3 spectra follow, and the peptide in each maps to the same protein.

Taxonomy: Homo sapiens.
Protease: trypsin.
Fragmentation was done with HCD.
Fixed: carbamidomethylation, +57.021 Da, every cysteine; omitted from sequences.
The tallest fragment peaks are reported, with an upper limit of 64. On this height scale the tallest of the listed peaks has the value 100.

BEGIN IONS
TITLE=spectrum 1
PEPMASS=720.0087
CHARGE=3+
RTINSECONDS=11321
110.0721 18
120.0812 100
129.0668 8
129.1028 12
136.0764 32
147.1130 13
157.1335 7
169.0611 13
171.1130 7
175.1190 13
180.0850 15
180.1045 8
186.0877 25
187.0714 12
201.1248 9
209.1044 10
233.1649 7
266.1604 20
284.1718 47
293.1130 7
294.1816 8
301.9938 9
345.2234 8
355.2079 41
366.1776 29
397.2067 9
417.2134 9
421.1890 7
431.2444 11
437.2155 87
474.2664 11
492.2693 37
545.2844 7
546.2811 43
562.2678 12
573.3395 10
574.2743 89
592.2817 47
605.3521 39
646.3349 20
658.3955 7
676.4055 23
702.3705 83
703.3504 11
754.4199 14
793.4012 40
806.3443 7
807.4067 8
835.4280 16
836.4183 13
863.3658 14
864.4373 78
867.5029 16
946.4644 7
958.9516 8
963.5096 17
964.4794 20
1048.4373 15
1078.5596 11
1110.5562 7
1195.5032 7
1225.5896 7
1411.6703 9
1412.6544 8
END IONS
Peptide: GQGPM(ox)FLDADFVAFTNHFK 99%
Ions assigned: {"110.0721": "imm. H", "120.0812": "imm. F", "129.1028": "y1-H2O", "147.1130": "y1", "169.0611": "b2-NH3", "186.0877": "b2", "294.1816": "y2", "397.2067": "y6^2", "431.2444": "y3", "545.2844": "y4", "646.3349": "y5", "793.4012": "y6", "836.4183": "y14^2", "864.4373": "y7", "946.4644": "y8-NH3", "963.5096": "y8", "1048.4373": "b10", "1110.5562": "y9", "1195.5032": "b11", "1225.5896": "y10", "1411.6703": "y12"}

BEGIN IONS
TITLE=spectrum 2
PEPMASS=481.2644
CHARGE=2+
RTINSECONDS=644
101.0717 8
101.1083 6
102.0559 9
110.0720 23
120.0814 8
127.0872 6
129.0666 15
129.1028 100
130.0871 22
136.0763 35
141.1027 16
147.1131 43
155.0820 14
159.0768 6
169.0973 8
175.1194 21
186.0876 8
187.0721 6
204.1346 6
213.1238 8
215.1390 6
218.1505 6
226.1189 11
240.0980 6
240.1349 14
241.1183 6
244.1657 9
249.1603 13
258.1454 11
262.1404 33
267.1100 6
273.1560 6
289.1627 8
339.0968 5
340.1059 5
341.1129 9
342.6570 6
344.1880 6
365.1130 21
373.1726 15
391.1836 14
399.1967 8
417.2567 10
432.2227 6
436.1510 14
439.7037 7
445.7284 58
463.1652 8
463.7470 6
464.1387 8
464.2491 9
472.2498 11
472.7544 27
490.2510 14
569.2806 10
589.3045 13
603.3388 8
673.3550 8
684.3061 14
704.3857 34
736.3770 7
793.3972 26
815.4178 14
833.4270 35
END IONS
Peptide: KETLVEDK 99%
Ions assigned: {"101.1083": "a1", "102.0559": "imm. E", "129.1028": "y1-H2O", "130.0871": "y1-NH3", "147.1131": "y1", "240.1349": "b2-H2O", "241.1183": "b2-NH3", "258.1454": "b2", "262.1404": "y2", "373.1726": "y3-H2O", "391.1836": "y3", "472.7544": "prec-NH3^2", "490.2510": "y4", "603.3388": "y5", "704.3857": "y6", "815.4178": "b7", "833.4270": "y7"}
Probable second peptide in the scan: APGFGDNRK, 2+, precursor 481.25. Ions: b2 169.0973, b3 226.1189, y3 417.2567, y5 589.3045, y6 736.3770, y7 793.3972

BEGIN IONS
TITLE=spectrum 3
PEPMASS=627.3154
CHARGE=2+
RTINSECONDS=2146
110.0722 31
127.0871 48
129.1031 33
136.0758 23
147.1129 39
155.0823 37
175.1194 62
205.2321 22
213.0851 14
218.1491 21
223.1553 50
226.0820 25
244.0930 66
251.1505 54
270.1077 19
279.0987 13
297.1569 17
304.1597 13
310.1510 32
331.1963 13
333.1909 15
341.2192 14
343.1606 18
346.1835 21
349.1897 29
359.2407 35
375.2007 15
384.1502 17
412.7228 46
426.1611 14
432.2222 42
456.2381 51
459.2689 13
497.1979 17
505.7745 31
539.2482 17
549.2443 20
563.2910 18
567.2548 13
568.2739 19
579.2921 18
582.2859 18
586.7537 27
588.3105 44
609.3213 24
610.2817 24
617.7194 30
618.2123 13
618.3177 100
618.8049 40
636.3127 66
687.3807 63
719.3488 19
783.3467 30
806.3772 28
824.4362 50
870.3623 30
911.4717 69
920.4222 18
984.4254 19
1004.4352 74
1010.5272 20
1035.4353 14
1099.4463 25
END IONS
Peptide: ENVSHVNDLAR 99%
Ions assigned: {"110.0722": "imm. H", "175.1194": "y1", "226.0820": "b2-H2O", "244.0930": "b2", "343.1606": "b3", "359.2407": "y3", "412.7228": "y7^2", "456.2381": "y8^2", "505.7745": "y9^2", "549.2443": "b5-H2O", "567.2548": "b5", "588.3105": "y5", "618.3177": "prec-H2O^2", "618.8049": "prec-NH3^2", "687.3807": "y6", "824.4362": "y7", "911.4717": "y8", "1010.5272": "y9"}
Probable second peptide in the scan: GPDNSM(ox)GFGAER, 2+, precursor 627.26. Ions: b2 155.0823, b3 270.1077, y2 304.1597, y3 375.2007, b4 384.1502, y4 432.2222, y5 579.2921, y6 636.3127, y7 783.3467, y9 984.4254, y10 1099.4463

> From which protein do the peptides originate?
Dystrophin (DMD, P11532).